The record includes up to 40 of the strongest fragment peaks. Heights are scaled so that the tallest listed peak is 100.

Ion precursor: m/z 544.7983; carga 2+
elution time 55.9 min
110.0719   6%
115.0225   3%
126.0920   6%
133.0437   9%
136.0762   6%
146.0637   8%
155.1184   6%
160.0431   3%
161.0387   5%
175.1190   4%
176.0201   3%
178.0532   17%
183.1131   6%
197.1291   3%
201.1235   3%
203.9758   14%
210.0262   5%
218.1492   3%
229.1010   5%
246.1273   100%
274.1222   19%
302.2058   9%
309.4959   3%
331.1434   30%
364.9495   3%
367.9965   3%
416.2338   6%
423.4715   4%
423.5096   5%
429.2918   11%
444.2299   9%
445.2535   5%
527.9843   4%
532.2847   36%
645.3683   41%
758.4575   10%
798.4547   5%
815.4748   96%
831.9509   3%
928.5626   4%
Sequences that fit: {"C[Carbamidomethyl]IGLISVNGR": "99%"}
Modifications: carbamidomethylation on C1
Elemental formula: C45H81N15O14S
Monoisotopic mass: 1087.5808 Da
Precursor mass error: +1.1 ppm
Neutral mass: 1087.582 Da
Residues the ladder does not order: V7-G9
Matched peaks: [(175.1190, "y1"), (445.2535, "y4"), (532.2847, "y5"), (645.3683, "y6"), (758.4575, "y7"), (815.4748, "y8"), (928.5626, "y9"), (274.1222, "b2"), (331.1434, "b3"), (444.2299, "b4"), (798.4547, "y8-NH3"), (133.0437, "a1"), (246.1273, "a2"), (416.2338, "a4"), (183.1131, "internal-IS-H2O"), (201.1235, "internal-IS")]

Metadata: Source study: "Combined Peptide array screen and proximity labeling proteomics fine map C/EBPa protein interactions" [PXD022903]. Origin (species): Homo sapiens. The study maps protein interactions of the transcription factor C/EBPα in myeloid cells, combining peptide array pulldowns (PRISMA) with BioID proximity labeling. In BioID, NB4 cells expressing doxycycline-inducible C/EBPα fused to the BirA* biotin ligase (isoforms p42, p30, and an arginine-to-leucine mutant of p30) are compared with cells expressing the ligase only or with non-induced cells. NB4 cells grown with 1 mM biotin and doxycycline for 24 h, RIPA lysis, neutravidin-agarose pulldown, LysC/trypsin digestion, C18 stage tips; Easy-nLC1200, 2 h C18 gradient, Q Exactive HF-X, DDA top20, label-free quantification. The sample: strain: NB4; material: cells; extract: neutravidin pulldown of biotinylated proteins; method: BioID, label-free DDA, Q Exactive HF-X. Digestion of the proteins employed trypsin. Fragmentation type: HCD.